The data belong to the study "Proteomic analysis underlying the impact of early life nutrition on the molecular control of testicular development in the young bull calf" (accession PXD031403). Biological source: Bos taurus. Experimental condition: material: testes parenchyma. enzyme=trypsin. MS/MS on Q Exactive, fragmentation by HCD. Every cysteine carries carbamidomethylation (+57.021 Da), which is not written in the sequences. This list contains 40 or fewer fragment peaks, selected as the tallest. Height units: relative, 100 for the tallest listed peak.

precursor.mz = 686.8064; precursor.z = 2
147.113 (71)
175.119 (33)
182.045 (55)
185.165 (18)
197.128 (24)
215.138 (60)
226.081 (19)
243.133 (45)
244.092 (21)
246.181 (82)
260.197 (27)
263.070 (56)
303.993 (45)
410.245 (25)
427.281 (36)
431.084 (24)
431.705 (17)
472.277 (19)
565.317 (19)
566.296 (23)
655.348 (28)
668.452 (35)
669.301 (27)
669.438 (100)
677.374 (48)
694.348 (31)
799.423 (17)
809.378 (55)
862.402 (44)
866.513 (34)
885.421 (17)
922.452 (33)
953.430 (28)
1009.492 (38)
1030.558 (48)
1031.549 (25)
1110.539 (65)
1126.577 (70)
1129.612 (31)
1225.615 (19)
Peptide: DM[+15.9949]TSLDQYVER - firm, 99%
Modifications: oxidation on M2
Cleavages seen: 7 of 10
Order not shown by the fragments: D1-M2, Y8-E10
Labelled peaks: 175.119 y1, 566.296 y4, 694.348 y5, 809.378 y6, 922.452 y7, 1009.492 y8, 1110.539 y9, 263.070 b2